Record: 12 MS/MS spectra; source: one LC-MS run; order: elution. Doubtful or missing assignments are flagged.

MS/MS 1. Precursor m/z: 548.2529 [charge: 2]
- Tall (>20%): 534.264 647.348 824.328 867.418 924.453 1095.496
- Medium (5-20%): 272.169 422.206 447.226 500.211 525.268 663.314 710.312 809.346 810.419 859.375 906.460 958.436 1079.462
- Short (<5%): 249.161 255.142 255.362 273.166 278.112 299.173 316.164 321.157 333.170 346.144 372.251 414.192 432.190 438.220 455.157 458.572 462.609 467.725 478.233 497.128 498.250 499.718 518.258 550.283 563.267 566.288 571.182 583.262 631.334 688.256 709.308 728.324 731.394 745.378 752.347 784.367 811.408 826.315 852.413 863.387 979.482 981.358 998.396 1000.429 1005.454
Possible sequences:
#1 HVNGWDDPR | high
Order not fixed by the main ion series: N3-D6, P8-R9
Fragment annotation: 272.169 y2 | 859.375 y7 | 958.436 y8 | 709.308 b6 | 824.328 b7 | 255.142 y2-NH3 | 333.170 b3-H2O | 1095.496 prec

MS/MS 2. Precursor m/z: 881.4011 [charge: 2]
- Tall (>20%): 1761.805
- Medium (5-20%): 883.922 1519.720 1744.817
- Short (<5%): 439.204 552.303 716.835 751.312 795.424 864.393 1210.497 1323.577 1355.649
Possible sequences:
#1 GWYTNETDKDLYEK | high
Order not fixed by the main ion series: G1-Y3, T4-E6, T7-D8, K9-D10, Y12-K14
Fragment annotation: 552.303 y4 | 795.424 y6 | 1355.649 y11 | 751.312 b6 | 1210.497 b10 | 1323.577 b11 | 1761.805 prec

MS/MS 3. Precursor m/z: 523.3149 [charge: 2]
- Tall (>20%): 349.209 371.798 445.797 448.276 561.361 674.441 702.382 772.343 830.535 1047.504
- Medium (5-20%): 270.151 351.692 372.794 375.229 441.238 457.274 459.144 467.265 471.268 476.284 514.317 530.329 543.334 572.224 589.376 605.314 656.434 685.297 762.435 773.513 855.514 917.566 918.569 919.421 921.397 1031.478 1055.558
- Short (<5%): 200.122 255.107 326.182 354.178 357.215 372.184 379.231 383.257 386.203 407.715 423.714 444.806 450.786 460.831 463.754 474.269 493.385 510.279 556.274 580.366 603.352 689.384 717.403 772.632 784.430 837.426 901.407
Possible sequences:
#1 GASGVIIVTTK | very high
Order not fixed by the main ion series: G1-A2, T9-K11
Fragment annotation: 349.209 y3 | 448.276 y4 | 561.361 y5 | 674.441 y6 | 773.513 y7 | 830.535 y8 | 917.566 y9 | 372.184 b5 | 656.434 y6-H2O | 255.107 b4-H2O | 354.178 b5-H2O | 467.265 b6-H2O | 357.215 int SGVI

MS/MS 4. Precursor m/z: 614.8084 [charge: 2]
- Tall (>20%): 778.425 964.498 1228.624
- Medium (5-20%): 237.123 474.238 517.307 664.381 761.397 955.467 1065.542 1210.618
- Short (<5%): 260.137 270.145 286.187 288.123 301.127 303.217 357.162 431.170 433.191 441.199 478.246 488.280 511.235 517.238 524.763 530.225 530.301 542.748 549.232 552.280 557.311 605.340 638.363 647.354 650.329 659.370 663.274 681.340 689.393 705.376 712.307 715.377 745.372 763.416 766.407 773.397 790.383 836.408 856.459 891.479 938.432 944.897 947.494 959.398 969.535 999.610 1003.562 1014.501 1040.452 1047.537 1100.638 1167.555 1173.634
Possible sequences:
#1 YTWNFVDRK | very high
Protein's organism: Flavobacterium johnsoniae | Order not fixed by the main ion series: V6-D7, R8-K9
Fragment annotation: 303.217 y2 | 517.307 y4 | 664.381 y5 | 778.425 y6 | 964.498 y7 | 1065.542 y8 | 712.307 b5 | 286.187 y2-NH3 | 647.354 y5-NH3 | 761.397 y6-NH3 | 474.238 y7-NH3^2+ | 1047.537 y8-H2O | 524.763 y8-NH3^2+ | 433.191 b3-H2O | 237.123 a2 | 301.127 int WN

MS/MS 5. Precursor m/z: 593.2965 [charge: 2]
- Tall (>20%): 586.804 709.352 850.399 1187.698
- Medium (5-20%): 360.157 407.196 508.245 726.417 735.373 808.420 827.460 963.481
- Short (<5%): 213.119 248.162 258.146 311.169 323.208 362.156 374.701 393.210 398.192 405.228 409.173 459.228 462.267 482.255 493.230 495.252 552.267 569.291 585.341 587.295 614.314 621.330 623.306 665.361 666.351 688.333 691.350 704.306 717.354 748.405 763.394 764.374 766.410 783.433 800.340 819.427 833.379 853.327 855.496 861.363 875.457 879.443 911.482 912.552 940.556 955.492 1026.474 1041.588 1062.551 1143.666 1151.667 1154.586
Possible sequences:
#1 ETFVDVYNAK | high
Protein's organism: Flavobacterium johnsoniae | Order not fixed by the main ion series: E1-T2, D5-V6, Y7-K10
Fragment annotation: 495.252 y4 | 709.352 y6 | 808.420 y7 | 955.492 y8 | 691.350 y6-H2O | 360.157 b3-H2O | 459.228 b4-H2O

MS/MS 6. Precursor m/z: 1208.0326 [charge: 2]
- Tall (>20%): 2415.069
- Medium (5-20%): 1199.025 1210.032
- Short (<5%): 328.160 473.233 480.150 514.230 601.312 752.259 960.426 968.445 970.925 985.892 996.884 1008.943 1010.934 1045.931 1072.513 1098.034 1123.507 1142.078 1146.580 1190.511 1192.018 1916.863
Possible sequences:
#1 GEVNNGGYNQFYNNSGVQYYK | low
Fragment annotation: 473.233 y3 | 1072.513 y9 | 514.230 b5 | 1199.025 prec-H2O^2+ | 2415.069 prec

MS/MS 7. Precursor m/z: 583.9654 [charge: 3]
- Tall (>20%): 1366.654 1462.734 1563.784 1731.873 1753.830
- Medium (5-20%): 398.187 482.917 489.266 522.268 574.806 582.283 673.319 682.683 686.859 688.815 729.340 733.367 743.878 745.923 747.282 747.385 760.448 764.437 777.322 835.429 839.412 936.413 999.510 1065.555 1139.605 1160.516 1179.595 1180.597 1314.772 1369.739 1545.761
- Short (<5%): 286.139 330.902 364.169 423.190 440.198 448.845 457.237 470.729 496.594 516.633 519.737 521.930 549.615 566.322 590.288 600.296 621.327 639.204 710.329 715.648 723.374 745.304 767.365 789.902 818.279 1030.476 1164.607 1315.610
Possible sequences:
#1 SVTPWNTEANDFIKK | high
Protein's organism: Flavobacterium johnsoniae | Order not fixed by the main ion series: S1-V2, P4-W5, T7-A9, N10-K15
Fragment annotation: 764.437 y6 | 1065.555 y9 | 1179.595 y10 | 1462.734 y12 | 1563.784 y13 | 521.930 y13^3+ | 1545.761 y13-H2O | 1180.597 y10 iso1

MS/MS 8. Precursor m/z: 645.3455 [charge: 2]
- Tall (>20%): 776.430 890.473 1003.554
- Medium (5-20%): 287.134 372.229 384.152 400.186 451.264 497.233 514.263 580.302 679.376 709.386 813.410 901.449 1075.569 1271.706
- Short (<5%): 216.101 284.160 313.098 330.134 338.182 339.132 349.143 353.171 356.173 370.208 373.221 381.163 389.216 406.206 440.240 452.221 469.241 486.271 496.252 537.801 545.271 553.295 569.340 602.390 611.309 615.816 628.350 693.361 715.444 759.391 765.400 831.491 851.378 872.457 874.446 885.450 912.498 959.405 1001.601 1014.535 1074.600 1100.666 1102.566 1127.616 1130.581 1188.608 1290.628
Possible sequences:
#1 SGAALNPVELYR | very high
Order not fixed by the main ion series: S1-A3, Y11-R12
Fragment annotation: 338.182 y2 | 451.264 y3 | 580.302 y4 | 679.376 y5 | 776.430 y6 | 890.473 y7 | 1003.554 y8 | 1074.600 y9 | 537.801 y9^2+ | 216.101 b3 | 287.134 b4 | 514.263 b6 | 611.309 b7 | 759.391 y6-NH3 | 872.457 y7-H2O | 1127.616 y10-H2O | 496.252 b6-H2O | 497.233 b6-NH3 | 693.361 b8-NH3 | 370.208 int AALN

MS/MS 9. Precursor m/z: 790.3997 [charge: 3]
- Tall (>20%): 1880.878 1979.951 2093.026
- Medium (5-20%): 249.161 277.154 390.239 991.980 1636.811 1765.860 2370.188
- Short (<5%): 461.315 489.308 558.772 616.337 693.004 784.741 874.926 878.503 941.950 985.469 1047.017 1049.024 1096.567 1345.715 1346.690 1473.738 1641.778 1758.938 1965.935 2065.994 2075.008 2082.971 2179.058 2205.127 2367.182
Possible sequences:
#1 YILVDEYQDTNHSQYLIVR | high
Order not fixed by the main ion series: Y1-I2, Q8-H12, S13-R19
Fragment annotation: 878.503 y7 | 1473.738 y12 | 1636.811 y13 | 1765.860 y14 | 1880.878 y15 | 1979.951 y16 | 2093.026 y17 | 1047.017 y17^2+ | 277.154 b2 | 390.239 b3 | 489.308 b4 | 874.926 y14-NH3^2+ | 2075.008 y17-H2O | 249.161 a2 | 461.315 a4

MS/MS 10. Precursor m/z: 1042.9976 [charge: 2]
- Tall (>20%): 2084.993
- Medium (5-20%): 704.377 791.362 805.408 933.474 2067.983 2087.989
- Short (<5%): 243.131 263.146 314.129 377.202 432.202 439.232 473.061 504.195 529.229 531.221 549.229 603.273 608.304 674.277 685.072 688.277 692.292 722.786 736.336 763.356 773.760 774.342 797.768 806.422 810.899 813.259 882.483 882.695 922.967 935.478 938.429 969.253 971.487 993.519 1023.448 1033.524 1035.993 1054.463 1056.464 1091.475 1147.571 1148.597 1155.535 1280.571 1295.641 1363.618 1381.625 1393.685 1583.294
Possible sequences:
#1 IEDGNYVFDVQTPSEIMK | high
Protein's organism: Flavobacterium johnsoniae | Order not fixed by the main ion series: I1-E2, D3-N5, D9-V10, P13-K18
Fragment annotation: 704.377 y6 | 805.408 y7 | 933.474 y8 | 1147.571 y10 | 1393.685 y12 | 243.131 b2 | 529.229 b5 | 692.292 b6 | 791.362 b7 | 938.429 b8 | 1280.571 b11 | 1381.625 b12 | 674.277 b6-H2O | 774.342 b7-NH3 | 1363.618 b12-H2O | 2084.993 prec

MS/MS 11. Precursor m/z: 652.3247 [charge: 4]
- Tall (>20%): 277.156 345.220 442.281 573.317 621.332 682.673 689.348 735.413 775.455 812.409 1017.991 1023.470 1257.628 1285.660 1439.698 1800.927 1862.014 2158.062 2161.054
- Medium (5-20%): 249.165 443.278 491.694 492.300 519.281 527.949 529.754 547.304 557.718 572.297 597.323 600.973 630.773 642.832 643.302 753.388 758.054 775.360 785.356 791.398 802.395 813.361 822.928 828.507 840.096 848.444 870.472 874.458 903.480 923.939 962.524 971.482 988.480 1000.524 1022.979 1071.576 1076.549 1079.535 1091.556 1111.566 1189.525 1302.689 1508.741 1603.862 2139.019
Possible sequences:
#1 ATYLIDETGKIFHESVNDMPLGR | high
Order not fixed by the main ion series: A1-L4, D6-E7, T8-E14, S15-V16, N17-D18, L21-R23
Fragment annotation: 345.220 y3 | 442.281 y4 | 573.317 y5 | 802.395 y7 | 988.480 y9 | 1800.927 y16 | 600.973 y16^3+ | 1022.979 y18^2+ | 2158.062 y19 | 1079.535 y19^2+ | 785.356 y7-NH3

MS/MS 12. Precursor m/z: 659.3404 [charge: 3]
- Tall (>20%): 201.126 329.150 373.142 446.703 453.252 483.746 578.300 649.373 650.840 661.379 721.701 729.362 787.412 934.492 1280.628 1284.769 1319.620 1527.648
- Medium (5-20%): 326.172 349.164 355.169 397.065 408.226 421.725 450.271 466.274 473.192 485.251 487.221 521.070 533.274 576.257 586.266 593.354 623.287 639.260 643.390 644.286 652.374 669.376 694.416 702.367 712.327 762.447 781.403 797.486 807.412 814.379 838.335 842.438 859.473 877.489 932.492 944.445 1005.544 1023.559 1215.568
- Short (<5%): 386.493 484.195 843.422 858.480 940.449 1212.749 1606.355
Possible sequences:
#1 QNPIEFIEAGDIGAAVGFK | very high
Protein's organism: Flavobacterium johnsoniae | Order not fixed by the main ion series: Q1-I4, E5-F6, G13-A15, V16-K19
Fragment annotation: 450.271 y4 | 649.373 y7 | 762.447 y8 | 877.489 y9 | 934.492 y10 | 1005.544 y11 | 453.252 b4 | 729.362 b6 | 842.438 b7 | 859.473 y9-H2O | 712.327 b6-NH3

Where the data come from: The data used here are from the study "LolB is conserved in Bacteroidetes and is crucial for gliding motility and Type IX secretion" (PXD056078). The biological source of the sample is Flavobacterium johnsoniae. enzyme=trypsin. Instrument | timsTOF Pro.